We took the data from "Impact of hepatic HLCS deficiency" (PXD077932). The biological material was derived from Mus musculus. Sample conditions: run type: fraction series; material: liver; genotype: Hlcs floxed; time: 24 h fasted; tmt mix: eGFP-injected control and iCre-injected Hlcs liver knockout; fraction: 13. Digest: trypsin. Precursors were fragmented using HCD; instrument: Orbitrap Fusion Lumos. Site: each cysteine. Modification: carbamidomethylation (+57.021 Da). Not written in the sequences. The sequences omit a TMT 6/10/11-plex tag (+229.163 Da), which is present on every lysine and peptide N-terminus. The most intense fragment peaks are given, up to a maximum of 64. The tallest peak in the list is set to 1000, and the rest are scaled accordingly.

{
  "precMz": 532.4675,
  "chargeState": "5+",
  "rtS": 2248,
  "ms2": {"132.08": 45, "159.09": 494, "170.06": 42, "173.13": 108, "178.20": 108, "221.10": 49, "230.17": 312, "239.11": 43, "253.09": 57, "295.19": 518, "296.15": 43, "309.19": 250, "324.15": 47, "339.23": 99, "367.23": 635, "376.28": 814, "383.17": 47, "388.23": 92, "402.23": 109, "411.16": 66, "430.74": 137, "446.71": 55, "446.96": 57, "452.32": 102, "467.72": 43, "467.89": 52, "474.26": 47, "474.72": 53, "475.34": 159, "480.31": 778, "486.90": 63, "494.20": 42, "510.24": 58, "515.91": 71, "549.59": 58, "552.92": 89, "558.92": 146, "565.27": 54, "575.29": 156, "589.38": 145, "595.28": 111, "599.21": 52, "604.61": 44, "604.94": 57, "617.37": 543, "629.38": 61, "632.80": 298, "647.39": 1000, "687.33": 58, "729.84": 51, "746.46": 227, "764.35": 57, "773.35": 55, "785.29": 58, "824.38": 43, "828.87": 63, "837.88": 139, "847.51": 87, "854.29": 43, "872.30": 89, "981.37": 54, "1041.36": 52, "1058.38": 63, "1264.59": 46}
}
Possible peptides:
1. HLHWGSSDDHGSEHTVDGVK - very high, 99%
Cleavages seen: 17 of 19; Species: Mus musculus; Measured neutral mass: 2657.301 Da
Ion assignments:
159.09,imm. W
221.10,internal-HT-H2O
230.17,cleaved tag
239.11,internal-HT
253.09,internal-DH
296.15,internal-HW-CO
309.19,b(3)²⁺
324.15,internal-HW
339.23,a(1)
367.23,b(1)
376.28,y(1)
402.23,b(4)²⁺
411.16,internal-HGSE
430.74,b(5)²⁺
452.32,a(2)
467.89,b(10)³⁺
474.26,b(6)²⁺
475.34,y(2)
480.31,b(2)
486.90,b(11)³⁺
515.91,b(12)³⁺
558.92,b(13)³⁺
575.29,b(8)²⁺
589.38,a(3)
604.61,b(14)³⁺
604.94,b(14)³⁺+i
617.37,b(3)
629.38,y(4)-H2O
632.80,b(9)²⁺
647.39,y(4)
729.84,b(11)²⁺
746.46,y(5)
764.35,b(12)-H2O²⁺
773.35,b(12)²⁺
828.87,b(13)-H2O²⁺
837.88,b(13)²⁺
847.51,y(6)
1264.59,b(9)